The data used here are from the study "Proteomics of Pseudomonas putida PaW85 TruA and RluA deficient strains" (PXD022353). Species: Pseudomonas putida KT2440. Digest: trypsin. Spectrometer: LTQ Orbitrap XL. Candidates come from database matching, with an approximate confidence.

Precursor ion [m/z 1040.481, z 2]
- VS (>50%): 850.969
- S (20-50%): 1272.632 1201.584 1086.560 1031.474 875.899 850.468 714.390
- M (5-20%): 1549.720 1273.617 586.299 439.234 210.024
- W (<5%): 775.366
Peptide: ESISNGGYADGSLDKFYTR
Match probability: 0.90
Other candidates: none close
Modified residues: none; Calculated monoisotopic mass: 2078.9545 Da; Source protein: Helicase HerA central domain-containing protein (PP_4448, Q88EL4); Residues: 331-349; Species: Pseudomonas putida; Residues whose order the peaks leave open: E1-I3, S4-N5, G6-Y8, G11-D14, Y17-R19
Identified fragments: 439.23 y3+, 586.30 y4+, 714.39 y5+, 775.37 y14++, 875.90 y16++, 1031.47 prec-H2O++, 1086.56 y9+, 1201.58 y10+, 1272.63 y11+, 1549.72 y14+